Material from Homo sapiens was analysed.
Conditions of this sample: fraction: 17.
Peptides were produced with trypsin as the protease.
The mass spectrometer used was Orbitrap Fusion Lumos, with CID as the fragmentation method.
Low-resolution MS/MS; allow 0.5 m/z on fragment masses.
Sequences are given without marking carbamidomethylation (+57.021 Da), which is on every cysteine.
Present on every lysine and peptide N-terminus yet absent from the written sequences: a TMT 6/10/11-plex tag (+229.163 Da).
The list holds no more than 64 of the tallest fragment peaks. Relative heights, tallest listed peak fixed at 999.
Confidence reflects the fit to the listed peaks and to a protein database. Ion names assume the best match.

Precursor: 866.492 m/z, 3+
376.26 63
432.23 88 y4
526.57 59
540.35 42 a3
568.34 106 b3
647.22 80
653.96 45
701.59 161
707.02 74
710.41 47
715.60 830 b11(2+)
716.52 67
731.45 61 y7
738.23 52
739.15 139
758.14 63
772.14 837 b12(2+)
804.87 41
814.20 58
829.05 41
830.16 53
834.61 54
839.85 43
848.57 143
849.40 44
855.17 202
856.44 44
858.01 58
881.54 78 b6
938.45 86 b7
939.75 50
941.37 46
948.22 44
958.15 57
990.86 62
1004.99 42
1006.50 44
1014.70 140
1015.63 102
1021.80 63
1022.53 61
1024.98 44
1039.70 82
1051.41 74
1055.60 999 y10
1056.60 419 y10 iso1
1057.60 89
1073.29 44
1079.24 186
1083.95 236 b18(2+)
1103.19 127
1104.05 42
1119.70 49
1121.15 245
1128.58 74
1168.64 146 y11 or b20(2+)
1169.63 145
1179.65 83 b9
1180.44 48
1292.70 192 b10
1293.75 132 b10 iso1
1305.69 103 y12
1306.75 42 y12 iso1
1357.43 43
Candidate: QPIPSEGLQLHLPQVLADAVSR (0.99)
PTMs: only the fixed ones
Chemical formula: C113[13C]4H194N31[15N]O34
Calculated monoisotopic mass: 2596.4540 Da
Matched intensity: 55%
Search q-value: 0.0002
Protein match: Double-stranded RNA-specific editase 1 (ADARB1, P78563)
Protein positions: 308-329
Observed mass: 2596.454 Da
Residues whose order the peaks leave open: Q1-I3, P4-E6, L8-Q9, P13-V15, L16-D18, A19-R22